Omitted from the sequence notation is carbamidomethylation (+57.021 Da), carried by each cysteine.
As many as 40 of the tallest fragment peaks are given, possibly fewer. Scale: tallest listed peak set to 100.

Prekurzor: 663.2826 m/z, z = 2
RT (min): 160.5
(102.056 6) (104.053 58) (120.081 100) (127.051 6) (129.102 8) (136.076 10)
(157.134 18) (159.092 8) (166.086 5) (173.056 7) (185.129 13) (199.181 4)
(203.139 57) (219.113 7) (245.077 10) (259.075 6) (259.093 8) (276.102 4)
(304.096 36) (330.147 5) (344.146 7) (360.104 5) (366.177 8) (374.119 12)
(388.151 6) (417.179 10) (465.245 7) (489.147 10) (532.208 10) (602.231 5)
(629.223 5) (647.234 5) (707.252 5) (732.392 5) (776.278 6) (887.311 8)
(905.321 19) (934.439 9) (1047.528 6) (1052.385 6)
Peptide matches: {"DGMLDDEEFALA": 0.99}
Monoisotopic mass: 1324.5493 Da | Error: +1.0 ppm | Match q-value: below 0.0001 | From protein: EH domain-containing protein 2 (EHD2, Q9NZN4) | Residues: 498-509 | Measured neutral mass: 1324.551 Da | Termini: one end was not made by the enzyme
What each peak is: 102.056 [immonium E], 104.053 [immonium M], 120.081 [immonium F], 173.056 [b2], 185.129 [y2-H2O], 203.139 [y2], 219.113 [internal-FA], 245.077 [internal-DE], 259.093 [internal-EE], 276.102 [a3], 304.096 [b3], 344.146 [internal-LDD], 360.104 [internal-DDE], 374.119 [internal-DEE], 417.179 [b4], 489.147 [internal-DDEE], 532.208 [b5], 629.223 [b6-H2O], 647.234 [b6], 776.278 [b7], 887.311 [b8-H2O], 905.321 [b8], 1052.385 [b9]

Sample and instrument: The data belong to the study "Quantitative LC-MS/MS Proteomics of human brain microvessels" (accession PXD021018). The sample under study is from Homo sapiens. Conditions of this sample: material: brain microvessels; extract: tryptic peptides (FASP). Protein cleavage by trypsin. For these measurements the instrument was Q Exactive HF and fragmentation was done by HCD.